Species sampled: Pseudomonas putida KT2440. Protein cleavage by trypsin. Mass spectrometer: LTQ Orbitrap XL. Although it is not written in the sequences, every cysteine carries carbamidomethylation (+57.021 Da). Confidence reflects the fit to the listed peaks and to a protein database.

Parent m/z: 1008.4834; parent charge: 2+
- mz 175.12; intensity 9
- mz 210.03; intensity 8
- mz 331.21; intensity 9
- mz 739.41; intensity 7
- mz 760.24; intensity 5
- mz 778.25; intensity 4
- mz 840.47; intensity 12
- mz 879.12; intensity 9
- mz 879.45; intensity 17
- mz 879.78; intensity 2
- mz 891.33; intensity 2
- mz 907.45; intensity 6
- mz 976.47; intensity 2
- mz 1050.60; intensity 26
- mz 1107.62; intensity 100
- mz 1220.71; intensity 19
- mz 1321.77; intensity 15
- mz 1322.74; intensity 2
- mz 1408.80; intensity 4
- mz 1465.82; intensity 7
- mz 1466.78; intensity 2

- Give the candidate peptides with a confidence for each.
  SDMGCGSTIGPITASHLGVR
Probability: 99%

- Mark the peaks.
  175.12 y1, 331.21 y3, 739.41 y7, 840.47 y8, 1050.60 y10, 1107.62 y11, 1220.71 y12, 1321.77 y13, 1408.80 y14, 1465.82 y15, 907.45 y18^2, 778.25 b8-H2O, 891.33 b9-H2O

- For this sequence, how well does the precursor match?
  Error in ppm: -2.1 (calculated m/z 1008.4855).

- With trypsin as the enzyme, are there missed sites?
  No missed cleavages.

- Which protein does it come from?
  Probable M18 family aminopeptidase 2 (apeB, Q88M44), residues 370 to 389.